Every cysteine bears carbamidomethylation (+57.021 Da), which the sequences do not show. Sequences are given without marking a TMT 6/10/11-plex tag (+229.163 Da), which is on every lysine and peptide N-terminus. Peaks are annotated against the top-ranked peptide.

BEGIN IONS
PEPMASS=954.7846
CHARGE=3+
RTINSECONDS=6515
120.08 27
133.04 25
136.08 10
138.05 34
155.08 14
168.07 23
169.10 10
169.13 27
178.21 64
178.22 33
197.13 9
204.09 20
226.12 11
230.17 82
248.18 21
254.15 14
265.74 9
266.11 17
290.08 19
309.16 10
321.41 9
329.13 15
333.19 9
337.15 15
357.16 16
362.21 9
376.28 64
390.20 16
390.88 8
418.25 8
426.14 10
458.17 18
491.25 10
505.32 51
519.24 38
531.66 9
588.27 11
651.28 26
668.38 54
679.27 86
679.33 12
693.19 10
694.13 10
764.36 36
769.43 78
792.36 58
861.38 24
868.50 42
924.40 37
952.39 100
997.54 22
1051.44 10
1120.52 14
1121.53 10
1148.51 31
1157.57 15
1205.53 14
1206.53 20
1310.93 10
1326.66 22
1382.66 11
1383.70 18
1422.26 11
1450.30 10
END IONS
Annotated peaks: 376.28: y1, 505.32: y2, 668.38: y3, 769.43: y4, 868.50: y5, 997.54: y6, 1157.57: y7, 390.20: b1, 519.24: b2, 679.27: b3, 792.36: b4, 952.39: b5, 1148.51: b7, 1205.53: b8, 362.21: a1, 491.25: a2, 651.28: a3, 764.36: a4, 924.40: a5, 1120.52: a7, 155.08: GP internal, 169.10: PA internal, 169.13: PV-CO internal, 197.13: PV internal, 226.12: GPA internal, 254.15: PVG internal, 290.08: EC internal, 329.13: PAC internal, 357.16: CPV internal, 458.17: PACE internal, 120.08: F immonium, 133.04: C(cam) immonium, 136.08: Y immonium, 230.17: intact tag, 1206.53: b8 iso1
Best hit: CECICPVGFQGPACEVTYEK
Match probability: 99%
Elemental formula: C117[13C]8H194N28[15N]2O38S4; Theoretical neutral mass: 2861.3262 Da; Precursor mass error: +2.0 ppm; Backbone bonds with an ion: 14 of 19; From protein: MACPF domain-containing protein (DNER, A0ABI8A6C1); Organism: Felis catus; Precursor neutral mass: 2861.332 Da; Stretches of unproven order: P6-V7, F9-A13

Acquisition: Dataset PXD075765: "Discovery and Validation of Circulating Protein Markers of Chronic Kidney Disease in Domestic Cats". The origin of the sample is Felis catus. The study sought serum protein biomarkers for early detection of chronic kidney disease in domestic cats. Serum from cats with chronic kidney disease and healthy control cats was profiled by shotgun proteomics in two independent cohorts. Enzymatic digestion was performed using trypsin. Measurements were performed with Orbitrap Fusion Lumos as the instrument.